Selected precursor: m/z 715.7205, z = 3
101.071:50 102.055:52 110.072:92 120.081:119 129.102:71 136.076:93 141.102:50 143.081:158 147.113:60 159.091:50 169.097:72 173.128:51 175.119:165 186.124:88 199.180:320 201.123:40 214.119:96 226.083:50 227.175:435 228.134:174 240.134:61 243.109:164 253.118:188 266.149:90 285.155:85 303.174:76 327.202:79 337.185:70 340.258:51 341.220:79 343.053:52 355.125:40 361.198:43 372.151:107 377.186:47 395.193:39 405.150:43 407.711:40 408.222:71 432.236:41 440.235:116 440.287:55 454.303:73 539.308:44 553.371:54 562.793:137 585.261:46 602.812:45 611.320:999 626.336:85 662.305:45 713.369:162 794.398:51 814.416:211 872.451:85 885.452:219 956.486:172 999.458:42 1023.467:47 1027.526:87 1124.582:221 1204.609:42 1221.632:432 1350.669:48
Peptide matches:
- ILINVNQEPPAAATSSVHQR, almost certain
Modified residues: none; Molecular formula: C92H153N29O30; Calculated mass: 2144.1338 Da; Precursor mass error: +2.7 ppm; Matched intensity: 81%; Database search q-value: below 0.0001; Source protein: BcDNA.LD23634 (BcDNA.LD23634, Q9V3Y5); Order not shown by the fragments: N6-Q7
Labelled peaks: 175.119 -> y1 | 303.174 -> y2 | 440.235 -> y3 | 539.308 -> y4 | 626.336 -> y5 | 713.369 -> y6 | 814.416 -> y7 | 407.711 -> y7²⁺ | 885.452 -> y8 | 956.486 -> y9 | 1027.526 -> y10 | 1124.582 -> y11 | 562.793 -> y11²⁺ | 1221.632 -> y12 | 611.320 -> y12²⁺ | 1350.669 -> y13 | 227.175 -> b2 | 340.258 -> b3 | 454.303 -> b4 | 553.371 -> b5 | 1204.609 -> y12-NH3 | 602.812 -> y12-NH3²⁺ | 199.180 -> a2 | 141.102 -> PA-CO internal | 143.081 -> AA internal | 169.097 -> PA internal | 186.124 -> NV-CO internal | 214.119 -> NV internal | 228.134 -> IN internal | 240.134 -> PAA internal | 243.109 -> NQ internal | 266.149 -> PPA internal | 327.202 -> INV internal | 337.185 -> PPAA internal | 341.220 -> LIN internal | 372.151 -> NQE internal | 395.193 -> EPPA internal | 408.222 -> PPAAA internal | 440.287 -> LINV internal | 101.071 -> imm Q | 102.055 -> imm E | 110.072 -> imm H

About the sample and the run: Species of origin: Drosophila melanogaster. Enzyme: trypsin. The instrument in this experiment was Q Exactive; ions were fragmented by HCD.